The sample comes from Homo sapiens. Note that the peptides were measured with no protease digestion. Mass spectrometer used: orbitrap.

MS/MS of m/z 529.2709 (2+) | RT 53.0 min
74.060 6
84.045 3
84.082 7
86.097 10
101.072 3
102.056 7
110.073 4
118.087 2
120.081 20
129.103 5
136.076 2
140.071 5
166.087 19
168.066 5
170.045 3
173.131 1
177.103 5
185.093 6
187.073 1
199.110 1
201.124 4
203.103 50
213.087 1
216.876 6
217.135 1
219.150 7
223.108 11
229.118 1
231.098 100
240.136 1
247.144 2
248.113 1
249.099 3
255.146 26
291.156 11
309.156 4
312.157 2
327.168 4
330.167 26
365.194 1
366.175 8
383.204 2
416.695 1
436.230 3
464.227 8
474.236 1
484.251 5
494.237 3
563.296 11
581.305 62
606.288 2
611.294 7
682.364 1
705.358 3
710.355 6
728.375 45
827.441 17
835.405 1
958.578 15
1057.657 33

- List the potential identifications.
  1. TEVFPTQHV [0.99]

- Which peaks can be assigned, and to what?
  74.06,a1
84.05,Imm-E-H2O
101.07,Imm-Q
102.06,Imm-E
110.07,Imm-H
118.09,y1
120.08,Imm-F
199.11,internal-PT
201.12,internal-EV-CO
203.10,a2
213.09,b2-H2O
219.15,internal-VF-CO
229.12,internal-EV
231.10,b2
247.14,internal-VF
255.15,y2
291.16,y5^2
309.16,internal-PTQ-H2O
312.16,b3-H2O
327.17,internal-PTQ
330.17,b3
365.19,y3-H2O
366.18,y3-NH3
383.20,y3
464.23,internal-PTQH
474.24,internal-FPTQ
484.25,y4
563.30,y5-H2O
581.31,y5
728.38,y6
827.44,y7